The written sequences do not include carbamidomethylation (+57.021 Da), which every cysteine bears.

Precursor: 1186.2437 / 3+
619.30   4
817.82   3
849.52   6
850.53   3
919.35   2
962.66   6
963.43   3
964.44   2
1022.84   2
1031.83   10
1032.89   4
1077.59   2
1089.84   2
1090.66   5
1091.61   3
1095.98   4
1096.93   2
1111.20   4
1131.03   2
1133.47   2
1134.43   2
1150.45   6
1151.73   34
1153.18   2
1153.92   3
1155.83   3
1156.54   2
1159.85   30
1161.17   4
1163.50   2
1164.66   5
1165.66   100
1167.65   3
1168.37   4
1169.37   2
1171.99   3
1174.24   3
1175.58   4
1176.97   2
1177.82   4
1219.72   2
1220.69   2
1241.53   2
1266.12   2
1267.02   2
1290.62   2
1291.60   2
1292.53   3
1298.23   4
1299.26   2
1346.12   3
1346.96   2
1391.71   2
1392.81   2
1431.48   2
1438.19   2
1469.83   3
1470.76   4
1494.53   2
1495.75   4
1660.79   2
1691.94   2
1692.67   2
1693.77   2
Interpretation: LITLEEEM[Oxidation]TKYKPESDELTAEKITEFCHR
Confidence: confident
Mods: oxidation on M8
Formula: C154H246N38O54S2
Monoisotopic mass: 3555.7113 Da
Error: -0.6 ppm
Backbone bonds with an ion: 8 of 28
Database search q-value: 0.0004
From protein: Protein disulfide-isomerase (P4hb, P09103)
Taxon: Mus musculus
Neutral mass: 3555.709 Da
Order not fixed by the main ion series: L1-E5, E6-K12, P13-T19, A20-E21, T24-E25, F26-H28
Annotation: 1031.83 is y17^2, 849.52 is y6, 1090.66 is y8, 1495.75 is b12, 619.30 is y4, 1298.23 is b22^2, 1469.83 is b25^2, 1091.61 is y8 M+1, 850.53 is y6 M+1, 1691.94 is b28^2, 1290.62 is y10, 1134.43 is b19^2, 1494.53 is y24^2, 1291.60 is y10 M+1

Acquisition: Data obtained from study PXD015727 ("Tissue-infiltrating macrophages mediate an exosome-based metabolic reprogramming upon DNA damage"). Sample source (organism): Mus musculus. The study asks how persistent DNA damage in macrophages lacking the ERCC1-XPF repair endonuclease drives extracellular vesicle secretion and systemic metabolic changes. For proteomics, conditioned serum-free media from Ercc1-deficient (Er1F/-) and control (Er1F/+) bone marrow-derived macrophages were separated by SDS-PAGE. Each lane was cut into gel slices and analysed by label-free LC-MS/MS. Sample conditions: run type: fraction series; material: bone marrow-derived macrophage conditioned medium; medium: serum-free medium; time: 24 hours culture; extract: SDS-PAGE gel slices, in-gel trypsin digest. The proteins had been digested by trypsin. Run on LTQ Orbitrap. Expect fragment mass errors of up to 0.5 m/z.